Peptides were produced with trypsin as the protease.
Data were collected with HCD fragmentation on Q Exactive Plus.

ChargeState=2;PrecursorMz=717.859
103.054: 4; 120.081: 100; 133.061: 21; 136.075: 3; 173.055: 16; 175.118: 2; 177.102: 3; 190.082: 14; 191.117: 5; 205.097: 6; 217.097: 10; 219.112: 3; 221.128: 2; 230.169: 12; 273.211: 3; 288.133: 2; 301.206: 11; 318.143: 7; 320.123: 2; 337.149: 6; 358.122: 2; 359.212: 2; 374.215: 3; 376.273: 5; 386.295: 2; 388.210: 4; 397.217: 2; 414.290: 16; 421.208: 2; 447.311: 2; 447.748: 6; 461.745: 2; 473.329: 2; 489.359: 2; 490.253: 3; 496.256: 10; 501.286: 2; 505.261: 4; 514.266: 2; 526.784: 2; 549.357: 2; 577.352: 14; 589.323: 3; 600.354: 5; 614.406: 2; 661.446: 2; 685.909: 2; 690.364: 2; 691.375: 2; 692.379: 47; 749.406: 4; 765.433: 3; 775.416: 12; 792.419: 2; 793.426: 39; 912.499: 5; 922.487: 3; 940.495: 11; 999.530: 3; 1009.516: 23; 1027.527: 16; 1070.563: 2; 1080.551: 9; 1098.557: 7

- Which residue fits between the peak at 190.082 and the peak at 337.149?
  Subtraction gives 147.067, which matches the residue mass of phenylalanine (F) (147.068).

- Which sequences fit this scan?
  (tmt)-ALYDTFSAFGN, 99%

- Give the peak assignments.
  120.081 immonium F, 692.379 b4, 793.426 b5, 1009.516 b7-18, 133.061 y1, 173.055 y2-17, 414.290 b2, 1027.527 b7, 190.082 y2, 577.352 b3, 230.169 whole tag, 775.416 b5-18, 301.206 b1, 940.495 b6, 1080.551 b8-18, 1098.557 b8, 205.097 internal FG, 337.149 y3, 912.499 a6, 191.117 internal AF-28, 999.530 a7, 177.102 internal FG-28, 765.433 a5, 219.112 internal AF, 273.211 a1, 922.487 b6-18, 136.075 immonium Y, 320.123 y3-17, 549.357 a3, 1070.563 a8, 386.295 a2

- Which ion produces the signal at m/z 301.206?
  It is b1 at m/z 301.206: the first residue (A), charge 1+.

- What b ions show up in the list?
  b1, b2, b3, b4, b5, b6, b7 and b8.

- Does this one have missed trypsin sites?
  Missed sites: 0.

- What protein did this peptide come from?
  Polyadenylate-binding protein (PABPC1, A0A8V0YD15), residues 114 to 124; it is shared, with other genes numbering 3.